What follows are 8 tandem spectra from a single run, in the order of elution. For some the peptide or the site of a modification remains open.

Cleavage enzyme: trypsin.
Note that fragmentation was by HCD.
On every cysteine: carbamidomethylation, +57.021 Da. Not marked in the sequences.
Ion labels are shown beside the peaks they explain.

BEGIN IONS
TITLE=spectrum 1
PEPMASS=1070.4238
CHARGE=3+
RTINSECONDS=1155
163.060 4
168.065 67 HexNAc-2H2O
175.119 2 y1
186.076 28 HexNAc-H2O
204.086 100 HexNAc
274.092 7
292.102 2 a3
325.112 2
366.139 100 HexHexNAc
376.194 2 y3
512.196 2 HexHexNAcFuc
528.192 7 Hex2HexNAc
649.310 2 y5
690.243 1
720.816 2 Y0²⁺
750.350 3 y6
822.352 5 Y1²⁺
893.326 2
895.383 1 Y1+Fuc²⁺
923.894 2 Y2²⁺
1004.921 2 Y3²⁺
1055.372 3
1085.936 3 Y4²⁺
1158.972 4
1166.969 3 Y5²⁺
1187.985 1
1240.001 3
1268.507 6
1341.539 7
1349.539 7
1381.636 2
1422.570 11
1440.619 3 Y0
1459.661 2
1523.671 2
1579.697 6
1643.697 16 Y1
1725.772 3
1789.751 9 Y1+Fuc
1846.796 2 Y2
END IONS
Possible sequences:
1. M(+15.99)DGASNVTCINSR plus an N-glycan near 1769 Da; its composition is open [90%]

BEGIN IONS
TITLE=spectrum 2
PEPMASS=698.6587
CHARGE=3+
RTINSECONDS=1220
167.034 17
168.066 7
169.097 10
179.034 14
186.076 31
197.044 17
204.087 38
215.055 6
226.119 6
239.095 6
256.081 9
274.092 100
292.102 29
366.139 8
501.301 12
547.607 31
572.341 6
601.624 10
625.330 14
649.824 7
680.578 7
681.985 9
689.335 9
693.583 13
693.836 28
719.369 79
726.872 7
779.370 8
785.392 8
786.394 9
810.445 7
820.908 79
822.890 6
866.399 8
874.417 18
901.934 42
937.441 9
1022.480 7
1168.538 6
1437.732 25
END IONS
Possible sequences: none found

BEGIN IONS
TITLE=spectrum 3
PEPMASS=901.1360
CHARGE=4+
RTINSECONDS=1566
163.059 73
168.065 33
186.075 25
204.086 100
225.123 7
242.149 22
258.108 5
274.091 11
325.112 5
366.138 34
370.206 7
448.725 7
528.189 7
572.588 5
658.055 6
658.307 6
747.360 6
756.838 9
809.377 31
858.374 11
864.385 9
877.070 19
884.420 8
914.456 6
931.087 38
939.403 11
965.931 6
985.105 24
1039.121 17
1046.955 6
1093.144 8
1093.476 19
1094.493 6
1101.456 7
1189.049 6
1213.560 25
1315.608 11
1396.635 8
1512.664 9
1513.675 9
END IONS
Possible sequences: unidentified

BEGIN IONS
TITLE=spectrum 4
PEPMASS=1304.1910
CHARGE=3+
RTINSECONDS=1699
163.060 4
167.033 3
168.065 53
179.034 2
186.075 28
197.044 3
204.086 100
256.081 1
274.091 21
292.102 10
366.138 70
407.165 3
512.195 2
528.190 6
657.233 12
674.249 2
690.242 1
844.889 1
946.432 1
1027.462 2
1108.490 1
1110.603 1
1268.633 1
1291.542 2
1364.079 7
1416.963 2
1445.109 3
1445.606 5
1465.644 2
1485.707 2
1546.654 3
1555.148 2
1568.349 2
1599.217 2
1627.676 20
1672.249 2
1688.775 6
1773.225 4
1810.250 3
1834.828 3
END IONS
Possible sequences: none found

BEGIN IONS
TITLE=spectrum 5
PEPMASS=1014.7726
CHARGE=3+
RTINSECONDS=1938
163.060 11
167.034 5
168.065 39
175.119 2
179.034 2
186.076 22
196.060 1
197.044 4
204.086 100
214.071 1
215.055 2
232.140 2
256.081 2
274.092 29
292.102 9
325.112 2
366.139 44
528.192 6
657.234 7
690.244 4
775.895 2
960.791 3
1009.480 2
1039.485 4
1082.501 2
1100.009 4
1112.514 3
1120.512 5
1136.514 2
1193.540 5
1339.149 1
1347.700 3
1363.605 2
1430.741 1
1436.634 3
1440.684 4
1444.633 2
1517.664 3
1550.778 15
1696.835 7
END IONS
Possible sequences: not identified

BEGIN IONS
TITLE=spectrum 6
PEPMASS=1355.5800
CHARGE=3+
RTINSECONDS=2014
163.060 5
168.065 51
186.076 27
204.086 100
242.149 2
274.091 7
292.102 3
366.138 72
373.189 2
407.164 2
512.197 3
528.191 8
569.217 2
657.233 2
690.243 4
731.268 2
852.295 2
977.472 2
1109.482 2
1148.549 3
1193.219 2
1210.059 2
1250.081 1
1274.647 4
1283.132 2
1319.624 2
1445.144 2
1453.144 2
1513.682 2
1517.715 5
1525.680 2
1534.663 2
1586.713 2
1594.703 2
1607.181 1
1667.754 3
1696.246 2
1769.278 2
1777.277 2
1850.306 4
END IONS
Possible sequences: none found

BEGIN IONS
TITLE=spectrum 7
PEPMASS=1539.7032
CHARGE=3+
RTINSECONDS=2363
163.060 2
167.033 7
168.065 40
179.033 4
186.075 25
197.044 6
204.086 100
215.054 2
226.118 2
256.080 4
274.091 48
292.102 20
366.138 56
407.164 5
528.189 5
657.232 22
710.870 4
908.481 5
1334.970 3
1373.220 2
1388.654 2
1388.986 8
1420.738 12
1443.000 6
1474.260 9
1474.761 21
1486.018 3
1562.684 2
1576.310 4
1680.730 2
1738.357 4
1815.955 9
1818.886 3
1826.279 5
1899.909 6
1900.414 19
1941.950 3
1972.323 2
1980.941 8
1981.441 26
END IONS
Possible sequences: no peptide assigned

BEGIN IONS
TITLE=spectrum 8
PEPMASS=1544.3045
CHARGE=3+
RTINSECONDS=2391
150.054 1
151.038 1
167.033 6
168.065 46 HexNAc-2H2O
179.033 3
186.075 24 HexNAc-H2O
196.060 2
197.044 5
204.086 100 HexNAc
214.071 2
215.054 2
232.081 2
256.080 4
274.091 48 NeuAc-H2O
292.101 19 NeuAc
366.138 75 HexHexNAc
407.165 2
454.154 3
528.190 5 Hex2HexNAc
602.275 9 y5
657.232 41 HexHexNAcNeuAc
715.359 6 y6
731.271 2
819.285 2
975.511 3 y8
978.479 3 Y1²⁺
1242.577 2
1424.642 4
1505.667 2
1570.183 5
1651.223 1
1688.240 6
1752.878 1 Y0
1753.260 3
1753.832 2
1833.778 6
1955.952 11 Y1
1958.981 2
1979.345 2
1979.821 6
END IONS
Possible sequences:
1. YTGN(+2878.02)ASALFILPDQDK [90%]